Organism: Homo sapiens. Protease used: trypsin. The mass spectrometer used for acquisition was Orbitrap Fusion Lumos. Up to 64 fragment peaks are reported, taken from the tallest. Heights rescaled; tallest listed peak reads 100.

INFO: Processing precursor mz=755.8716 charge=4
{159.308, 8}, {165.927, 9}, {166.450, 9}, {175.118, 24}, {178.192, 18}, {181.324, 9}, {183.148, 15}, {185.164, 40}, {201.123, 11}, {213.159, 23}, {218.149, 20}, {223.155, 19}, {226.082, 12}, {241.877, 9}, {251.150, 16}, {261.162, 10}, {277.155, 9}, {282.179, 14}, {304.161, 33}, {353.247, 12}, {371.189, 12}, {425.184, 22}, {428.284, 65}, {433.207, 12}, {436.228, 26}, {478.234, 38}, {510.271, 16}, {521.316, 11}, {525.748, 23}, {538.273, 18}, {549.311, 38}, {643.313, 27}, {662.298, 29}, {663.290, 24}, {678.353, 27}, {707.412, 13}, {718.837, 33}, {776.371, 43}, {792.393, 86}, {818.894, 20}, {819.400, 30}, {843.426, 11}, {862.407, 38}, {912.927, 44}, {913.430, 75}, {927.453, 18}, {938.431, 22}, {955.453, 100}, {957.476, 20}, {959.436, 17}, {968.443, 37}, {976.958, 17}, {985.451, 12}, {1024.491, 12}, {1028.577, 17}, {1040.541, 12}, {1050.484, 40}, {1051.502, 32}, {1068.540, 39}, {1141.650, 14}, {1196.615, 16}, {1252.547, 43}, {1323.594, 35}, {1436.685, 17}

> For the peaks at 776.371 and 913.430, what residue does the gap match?
The spacing of 137.059 matches histidine (H), whose residue mass is 137.059.

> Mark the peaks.
y1 175.12; y2 304.16; y3 433.21; y5 663.29; y6 776.37; y7 913.43; y8 1050.48; y8++ 525.75; y10 1252.55; y11 1323.59; y11++ 662.30; y12 1436.69; y12++ 718.84; y14++ 818.89; y15++ 862.41; y16++ 912.93; y17++ 976.96; b2 251.15; b4 436.23; b5 549.31; b6 678.35; b7 792.39; b8 955.45; b8++ 478.23; b9 1068.54; b10 1196.62; y17-NH3++ 968.44; y18-H2O++ 1024.49; b8-NH3 938.43; b9-NH3 1051.50; a2 223.16; a5 521.32; a9 1040.54; SL internal 201.12; YL internal 277.16; QIE internal 371.19; y14++ iso1 819.40

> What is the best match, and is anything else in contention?
HLGQIENYLQTSSLLASDHHLTEEER [confident]

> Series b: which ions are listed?
b2, b4, b5, b6, b7, b8, b9 and b10.

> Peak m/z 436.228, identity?
The signal at m/z 436.228 corresponds to b4, namely the first 4 residues (HLGQ), charge 1+.

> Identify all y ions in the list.
y1, y2, y3, y5, y6, y7, y8, y10, y11, y12, y14, y15, y16 and y17.

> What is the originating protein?
Trafficking protein particle complex subunit 10 (TRAPPC10, P48553), residues 531 to 556.